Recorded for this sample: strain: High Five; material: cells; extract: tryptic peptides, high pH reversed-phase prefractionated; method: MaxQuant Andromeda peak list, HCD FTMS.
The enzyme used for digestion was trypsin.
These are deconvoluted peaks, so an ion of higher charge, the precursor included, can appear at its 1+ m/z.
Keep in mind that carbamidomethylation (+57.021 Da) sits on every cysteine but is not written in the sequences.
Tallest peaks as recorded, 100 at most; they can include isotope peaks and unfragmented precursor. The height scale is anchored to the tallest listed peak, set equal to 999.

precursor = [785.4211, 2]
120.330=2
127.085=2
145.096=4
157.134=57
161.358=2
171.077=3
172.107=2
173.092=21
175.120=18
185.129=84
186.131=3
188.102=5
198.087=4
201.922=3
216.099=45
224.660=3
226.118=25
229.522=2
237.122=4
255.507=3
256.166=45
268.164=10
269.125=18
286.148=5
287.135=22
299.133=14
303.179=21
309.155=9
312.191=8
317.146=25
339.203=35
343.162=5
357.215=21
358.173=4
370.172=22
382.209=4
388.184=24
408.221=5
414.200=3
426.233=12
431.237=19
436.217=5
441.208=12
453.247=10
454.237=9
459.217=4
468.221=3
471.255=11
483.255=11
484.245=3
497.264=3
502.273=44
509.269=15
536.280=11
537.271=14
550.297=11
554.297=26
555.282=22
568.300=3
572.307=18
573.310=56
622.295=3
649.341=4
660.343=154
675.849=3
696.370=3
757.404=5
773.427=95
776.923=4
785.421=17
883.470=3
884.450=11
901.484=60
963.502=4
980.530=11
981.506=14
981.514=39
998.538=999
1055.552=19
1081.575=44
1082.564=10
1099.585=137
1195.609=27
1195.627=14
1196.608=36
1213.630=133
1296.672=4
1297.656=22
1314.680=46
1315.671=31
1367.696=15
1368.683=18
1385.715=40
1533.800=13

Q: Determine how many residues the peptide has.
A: It contains 15 residues.

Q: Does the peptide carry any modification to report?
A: No, there is none to report.

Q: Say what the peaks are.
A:
m/z 175.120: y1 +R
m/z 303.179: y2 +Q
m/z 431.237: y3 +Q
m/z 502.273: y4 +A
m/z 573.310: y5 +A
m/z 660.343: y6 +S
m/z 773.427: y7 +L
m/z 901.484: y8 +Q
m/z 998.538: y9 +P
m/z 1099.585: y10 +T
m/z 550.297: y10^2
m/z 1213.630: y11 +N
m/z 1314.680: y12 +T
m/z 1385.715: y13 +A
m/z 185.129: b2 +AL
m/z 256.166: b3 +A
m/z 357.215: b4 +T
m/z 471.255: b5 +N
m/z 572.307: b6 +T
m/z 286.148: y2-NH3
m/z 883.470: y8-H2O
m/z 980.530: y9-H2O
m/z 981.514: y9-NH3
m/z 1081.575: y10-H2O
m/z 1082.564: y10-NH3
m/z 1195.627: y11-H2O
m/z 1196.608: y11-NH3
m/z 1296.672: y12-H2O
m/z 1297.656: y12-NH3
m/z 1367.696: y13-H2O
m/z 1368.683: y13-NH3
m/z 339.203: b4-H2O
m/z 453.247: b5-H2O
m/z 554.297: b6-H2O
m/z 555.282: b6-NH3
m/z 157.134: a2
m/z 785.421: prec^2
m/z 145.096: internal AT-CO
m/z 173.092: internal AT
m/z 188.102: internal TN-CO
m/z 198.087: internal TN-H2O
m/z 216.099: internal TN
m/z 226.118: internal PQ
m/z 269.125: internal ATN-H2O
m/z 287.135: internal ATN
m/z 299.133: internal TNT-H2O
m/z 317.146: internal TNT
m/z 358.173: internal SAAQ
m/z 388.184: internal ATNT
m/z 414.200: internal TNTP
m/z 426.233: internal PQLS
m/z 441.208: internal NTPQ
m/z 186.131: b2 iso1

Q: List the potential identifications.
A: ALATNTPQLSAAQQR (0.99)

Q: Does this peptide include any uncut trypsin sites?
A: It has none.